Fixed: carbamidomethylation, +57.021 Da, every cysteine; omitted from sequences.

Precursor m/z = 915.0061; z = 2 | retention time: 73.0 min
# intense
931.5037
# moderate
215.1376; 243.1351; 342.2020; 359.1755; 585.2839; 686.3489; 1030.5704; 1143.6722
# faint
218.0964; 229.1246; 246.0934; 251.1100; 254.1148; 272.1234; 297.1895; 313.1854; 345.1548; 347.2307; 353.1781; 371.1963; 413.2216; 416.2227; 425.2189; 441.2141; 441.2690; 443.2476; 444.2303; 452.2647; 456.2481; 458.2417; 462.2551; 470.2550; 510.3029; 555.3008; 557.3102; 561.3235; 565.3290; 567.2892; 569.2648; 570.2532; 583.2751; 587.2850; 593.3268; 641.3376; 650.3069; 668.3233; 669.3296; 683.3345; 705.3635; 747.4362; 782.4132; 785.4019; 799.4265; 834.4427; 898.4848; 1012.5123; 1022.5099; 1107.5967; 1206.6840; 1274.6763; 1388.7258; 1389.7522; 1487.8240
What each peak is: 215.1376 a2, 243.1351 b2, 254.1148 int PSS-H2O, 272.1234 int PSS, 313.1854 int VVN, 342.2020 b3, 347.2307 y3, 359.1755 int NML, 441.2690 b4, 444.2303 int VVNM, 458.2417 int VNML, 462.2551 y4, 561.3235 y5, 585.2839 int PSSVVD, 669.3296 b6-NH3, 686.3489 b6, 747.4362 y7, 782.4132 b7-NH3, 799.4265 b7, 834.4427 y8, 931.5037 y9, 1030.5704 y10, 1143.6722 y11, 1388.7258 y13, 1487.8240 y14
Call: IEVVNMLVPSSVVDTVK - 0.99
PTMs: none
Molecular formula: C81H141N19O26S
Calculated monoisotopic mass: 1828.0016 Da
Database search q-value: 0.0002
Precursor neutral mass: 1827.998 Da
Order not fixed by the main ion series: I1-E2, N5-M6, S11-V12, T15-K17

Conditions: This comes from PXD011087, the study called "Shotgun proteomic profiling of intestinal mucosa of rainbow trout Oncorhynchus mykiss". The sample derives from Oncorhynchus mykiss. Experimental condition: material: posterior intestinal mucosa; treatment: Yersinia ruckeri biotype 2 (A7959-11) bath exposure; time: 3 days post exposure; extract: FASP tryptic digest. Protein digestion was performed with trypsin. Run on TripleTOF 5600.